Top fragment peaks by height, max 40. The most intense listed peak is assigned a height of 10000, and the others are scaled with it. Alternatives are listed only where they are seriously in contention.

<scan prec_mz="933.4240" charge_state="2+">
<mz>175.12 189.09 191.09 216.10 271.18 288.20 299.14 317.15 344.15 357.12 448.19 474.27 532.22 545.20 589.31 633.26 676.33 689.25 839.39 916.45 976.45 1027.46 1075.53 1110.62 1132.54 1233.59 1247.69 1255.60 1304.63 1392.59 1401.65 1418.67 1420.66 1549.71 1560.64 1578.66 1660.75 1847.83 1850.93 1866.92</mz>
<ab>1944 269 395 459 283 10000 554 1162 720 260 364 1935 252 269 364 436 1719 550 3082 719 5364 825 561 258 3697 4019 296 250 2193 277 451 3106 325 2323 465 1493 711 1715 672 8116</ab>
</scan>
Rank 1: TSQMNATGVHYSDADLR
Posterior probability: 99%
Elemental formula: C76H120N24O29S
Theoretical neutral mass: 1864.8374 Da
Mass error: -2.1 ppm
Bond coverage: 13 of 16
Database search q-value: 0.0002
Species: Streptomyces rimosus
Observed mass: 1864.833 Da
Residues the ladder does not order: T1-S2, S12-D13, A14-D15
Annotation:
mz,ion
175.12,y1
189.09,b2
216.10,int SQ
271.18,y2-NH3
288.20,y2
299.14,b3-H2O
317.15,b3
448.19,b4
474.27,y4
545.20,b5-NH3
633.26,b6
676.33,y6
839.39,y7
976.45,y8
1027.46,b10
1075.53,y9
1132.54,y10
1233.59,y11
1304.63,y12
1392.59,b13
1401.65,y13-NH3
1418.67,y13
1549.71,y14
1560.64,b15-H2O
1578.66,b15
1660.75,y15-NH3

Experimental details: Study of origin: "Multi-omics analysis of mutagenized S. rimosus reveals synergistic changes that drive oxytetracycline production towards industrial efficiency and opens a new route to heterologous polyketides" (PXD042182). The sample was sourced from Streptomyces rimosus subsp. rimosus. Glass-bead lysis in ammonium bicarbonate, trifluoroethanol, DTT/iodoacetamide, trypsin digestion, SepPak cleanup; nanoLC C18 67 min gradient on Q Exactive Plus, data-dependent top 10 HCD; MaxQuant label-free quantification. Proteins were proteolysed with trypsin. These are deconvoluted peaks, so an ion of higher charge, the precursor included, can appear at its 1+ m/z.